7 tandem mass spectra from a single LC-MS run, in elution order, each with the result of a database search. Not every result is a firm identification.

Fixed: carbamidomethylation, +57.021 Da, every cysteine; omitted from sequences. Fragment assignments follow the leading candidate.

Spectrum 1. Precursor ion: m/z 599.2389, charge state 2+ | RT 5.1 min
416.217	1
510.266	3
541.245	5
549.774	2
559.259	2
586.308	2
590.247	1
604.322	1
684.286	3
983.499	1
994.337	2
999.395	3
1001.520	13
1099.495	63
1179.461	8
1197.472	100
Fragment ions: y4 416.217 | b7 994.337 | b5-H3PO4 684.286 | precursor 1197.472
Proposed sequence: KRSY[Phospho]S[Phospho]PDGK
Estimated confidence: tentative
Next best: KRS[Phospho]Y[Phospho]SPDGK, doubtful; KRS[Phospho]YS[Phospho]PDGK, doubtful
The fragments leave the site open.
Protein's organism: Homo sapiens
Precursor neutral mass: 1196.463 Da

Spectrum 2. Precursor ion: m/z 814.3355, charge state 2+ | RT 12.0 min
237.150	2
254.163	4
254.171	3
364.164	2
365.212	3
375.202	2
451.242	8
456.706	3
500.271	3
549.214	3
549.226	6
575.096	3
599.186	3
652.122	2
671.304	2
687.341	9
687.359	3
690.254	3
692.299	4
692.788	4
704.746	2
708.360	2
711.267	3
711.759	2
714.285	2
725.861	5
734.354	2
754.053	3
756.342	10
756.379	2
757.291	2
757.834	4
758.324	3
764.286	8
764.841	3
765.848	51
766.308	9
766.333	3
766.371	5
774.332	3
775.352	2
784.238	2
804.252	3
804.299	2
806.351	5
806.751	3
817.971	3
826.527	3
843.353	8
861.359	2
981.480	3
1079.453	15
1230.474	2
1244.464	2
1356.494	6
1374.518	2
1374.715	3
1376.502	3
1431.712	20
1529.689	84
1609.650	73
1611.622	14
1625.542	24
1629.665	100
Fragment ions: y3 +AER 375.202 | y6 +PSQ 687.341 | y10 1079.453 | y12 +QS[Phospho] 1374.518 | b2 +RP 254.163 | b4 +QS[Phospho] 549.214 | b7 +PGA 774.332 | y7-H3PO4 756.379 | y10-H3PO4 981.480 | y12-H2O 1356.494 | b4-H3PO4 451.242 | b7-NH3 757.291 | b8-H3PO4 843.353
Proposed sequence: RPQS[Phospho]PGAS[Phospho]PSQAER
Estimated confidence: fairly confident
Protein's organism: Homo sapiens
Precursor neutral mass: 1626.656 Da

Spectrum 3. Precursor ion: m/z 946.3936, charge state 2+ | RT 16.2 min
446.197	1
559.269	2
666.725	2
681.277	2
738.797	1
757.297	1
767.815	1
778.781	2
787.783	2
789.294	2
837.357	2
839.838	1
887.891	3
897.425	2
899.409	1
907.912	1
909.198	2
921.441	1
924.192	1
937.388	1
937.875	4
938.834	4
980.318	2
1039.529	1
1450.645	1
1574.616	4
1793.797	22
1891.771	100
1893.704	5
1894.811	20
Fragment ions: y8 980.318 | b4 446.197 | b5 +L 559.269 | precursor-H2O^2 937.388 | precursor-NH3^2 937.875 | precursor 1891.771
Proposed sequence: TEQSLAGPKGS[Phospho]PSES[Phospho]EK
Estimated confidence: doubtful
Next best: TEQSLAGPKGS[Phospho]PS[Phospho]ESEK, doubtful
The fragments leave the site open.
Precursor neutral mass: 1890.773 Da

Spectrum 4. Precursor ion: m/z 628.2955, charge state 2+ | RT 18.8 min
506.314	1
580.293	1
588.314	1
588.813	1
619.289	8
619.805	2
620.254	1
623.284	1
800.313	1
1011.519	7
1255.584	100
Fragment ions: y8 1011.519 | b6 800.313 | precursor-H2O^2 619.289 | precursor 1255.584
Proposed sequence: EDVY[Phospho]RGPAIR
Estimated confidence: tentative
Precursor neutral mass: 1254.576 Da

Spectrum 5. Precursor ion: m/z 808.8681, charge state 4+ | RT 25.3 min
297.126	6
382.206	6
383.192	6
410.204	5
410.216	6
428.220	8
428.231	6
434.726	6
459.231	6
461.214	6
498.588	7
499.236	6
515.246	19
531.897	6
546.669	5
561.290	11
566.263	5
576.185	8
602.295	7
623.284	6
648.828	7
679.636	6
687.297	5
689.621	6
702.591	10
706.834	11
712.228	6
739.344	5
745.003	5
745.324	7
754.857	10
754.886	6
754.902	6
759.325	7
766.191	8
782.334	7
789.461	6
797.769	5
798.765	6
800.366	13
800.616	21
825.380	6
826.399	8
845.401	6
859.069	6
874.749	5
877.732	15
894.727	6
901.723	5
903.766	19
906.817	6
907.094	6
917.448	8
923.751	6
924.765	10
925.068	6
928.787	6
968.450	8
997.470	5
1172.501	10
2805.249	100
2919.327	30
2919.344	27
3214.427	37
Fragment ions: y7 917.448 | y7^2 459.231 | y13^2 754.857 | y22^3 877.732 | y24 +SS 2805.249 | b5 515.246 | b4-H2O 410.204
Proposed sequence: ENALSSGTLQEEQRT[Phospho]PPPGQDTQQFHEK
Estimated confidence: doubtful
Next best: ENALSS[Phospho]GTLQEEQRTPPPGQDTQQFHEK, doubtful; ENALSSGT[Phospho]LQEEQRTPPPGQDTQQFHEK, doubtful
The fragments leave the site open.
Precursor neutral mass: 3231.443 Da

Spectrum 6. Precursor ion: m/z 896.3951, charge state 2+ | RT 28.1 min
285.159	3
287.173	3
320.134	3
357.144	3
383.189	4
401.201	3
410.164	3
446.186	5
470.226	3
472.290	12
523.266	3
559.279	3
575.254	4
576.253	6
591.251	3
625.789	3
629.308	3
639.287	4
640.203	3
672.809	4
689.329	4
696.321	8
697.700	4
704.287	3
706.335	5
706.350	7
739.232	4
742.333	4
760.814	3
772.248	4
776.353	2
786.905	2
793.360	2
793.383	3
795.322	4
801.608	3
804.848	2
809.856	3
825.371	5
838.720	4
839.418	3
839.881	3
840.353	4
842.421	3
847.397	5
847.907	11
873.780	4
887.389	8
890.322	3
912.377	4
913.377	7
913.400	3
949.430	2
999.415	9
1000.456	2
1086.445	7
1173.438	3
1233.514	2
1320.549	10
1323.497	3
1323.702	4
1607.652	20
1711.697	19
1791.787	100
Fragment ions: y4 472.290 | y5 +S[Phospho] 639.287 | y6 +G 696.321 | y8 +SE 912.377 | y9 +S 999.415 | y10 +S 1086.445 | y11 +F 1233.514 | y12 +S 1320.549 | y14^2 +EA 760.814 | y15 +S 1607.652 | b4 401.201 | b6 +AS 559.279 | b7 +F 706.335 | b8 +S 793.383 | y15-H2O^2 795.322 | b4-H2O 383.189 | b10-H2O 949.430 | precursor-H3PO4^2 847.397 | precursor-H2O^2 887.389 | precursor 1791.787
Proposed sequence: IASEASFSSSEGS[Phospho]PLSR
Estimated confidence: confident
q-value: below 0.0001
Protein's organism: Homo sapiens
Precursor neutral mass: 1790.776 Da

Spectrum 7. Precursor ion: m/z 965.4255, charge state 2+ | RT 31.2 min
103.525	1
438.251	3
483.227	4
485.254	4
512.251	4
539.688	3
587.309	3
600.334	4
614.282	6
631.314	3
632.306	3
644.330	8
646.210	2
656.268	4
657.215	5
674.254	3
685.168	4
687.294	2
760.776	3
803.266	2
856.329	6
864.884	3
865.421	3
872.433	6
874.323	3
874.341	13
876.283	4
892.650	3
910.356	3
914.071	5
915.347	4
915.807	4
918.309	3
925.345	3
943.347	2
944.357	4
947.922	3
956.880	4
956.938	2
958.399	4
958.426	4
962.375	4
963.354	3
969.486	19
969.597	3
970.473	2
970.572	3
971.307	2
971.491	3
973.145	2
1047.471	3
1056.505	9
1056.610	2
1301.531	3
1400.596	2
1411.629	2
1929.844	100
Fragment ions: y5 587.309 | y6 +G 644.330 | y8 +PM 872.433 | y9 +P 969.486 | y9^2 485.254 | y10 +S 1056.505 | y12 +TY[Phospho] 1400.596 | y16^2 864.884 | b7 631.314 | b8 +Y[Phospho] 874.341 | b6-H2O 512.251 | b7-NH3 614.282 | b8-H2O 856.329 | b9-H2O 943.347 | b9-NH3 944.357 | precursor 1929.844
Proposed sequence: SNSGLATY[Phospho]SPPMGPVSER
Estimated confidence: fairly confident
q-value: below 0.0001
Protein's organism: Homo sapiens
Precursor neutral mass: 1928.836 Da

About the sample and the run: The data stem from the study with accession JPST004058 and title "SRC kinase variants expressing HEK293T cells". The sample was sourced from Homo sapiens. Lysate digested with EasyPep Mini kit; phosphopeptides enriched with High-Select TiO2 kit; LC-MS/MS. The sample: strain: HEK293T; material: cell lysate; extract: TiO2 phosphopeptide enrichment. Digestion: trypsin.